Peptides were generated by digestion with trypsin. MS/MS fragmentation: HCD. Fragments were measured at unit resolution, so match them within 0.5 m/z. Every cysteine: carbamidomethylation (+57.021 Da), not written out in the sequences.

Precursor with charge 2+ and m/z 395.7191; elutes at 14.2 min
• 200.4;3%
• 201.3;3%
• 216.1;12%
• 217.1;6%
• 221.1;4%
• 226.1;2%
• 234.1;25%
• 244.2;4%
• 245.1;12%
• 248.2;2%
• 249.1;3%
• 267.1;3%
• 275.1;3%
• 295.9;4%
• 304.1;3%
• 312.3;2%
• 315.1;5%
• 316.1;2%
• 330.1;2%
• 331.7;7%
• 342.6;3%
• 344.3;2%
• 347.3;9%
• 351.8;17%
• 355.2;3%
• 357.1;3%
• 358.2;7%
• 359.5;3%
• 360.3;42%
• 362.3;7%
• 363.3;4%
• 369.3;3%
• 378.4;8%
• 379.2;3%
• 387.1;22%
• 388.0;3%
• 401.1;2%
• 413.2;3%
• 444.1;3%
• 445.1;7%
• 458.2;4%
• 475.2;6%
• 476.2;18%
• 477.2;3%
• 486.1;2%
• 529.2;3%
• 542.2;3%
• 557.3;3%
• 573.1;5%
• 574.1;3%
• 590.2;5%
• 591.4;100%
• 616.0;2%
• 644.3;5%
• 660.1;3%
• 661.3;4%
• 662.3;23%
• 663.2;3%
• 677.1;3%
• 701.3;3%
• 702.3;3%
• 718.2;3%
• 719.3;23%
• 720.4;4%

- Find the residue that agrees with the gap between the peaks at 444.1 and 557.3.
  They sit 113.2 apart, and that matches leucine or isoleucine (L/I) (residue mass 113.1).

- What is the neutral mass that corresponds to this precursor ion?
  789.424 Da [(m/z − 1.00728) × 2].

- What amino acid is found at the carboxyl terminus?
  That is lysine (K).

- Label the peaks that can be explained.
    234.1 y2+
  347.3 y3+
  476.2 y4+
  591.4 y5+
  719.3 y6+
  360.3 y6++
  315.1 b3+
  444.1 b4+
  557.3 b5+
  644.3 b6+
  216.1 y2-H2O+
  330.1 y3-NH3+
  458.2 y4-H2O+
  701.3 y6-H2O+
  477.2 y4+ isotope
  720.4 y6+ isotope

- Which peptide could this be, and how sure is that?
  AKDELSK
Match confidence: confident

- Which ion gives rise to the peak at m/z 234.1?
  What appears at m/z 234.1 is y2+, namely the last 2 residues (SK), charge 1+.

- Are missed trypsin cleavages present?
  Yes, 1; the enzyme did not cut after K2.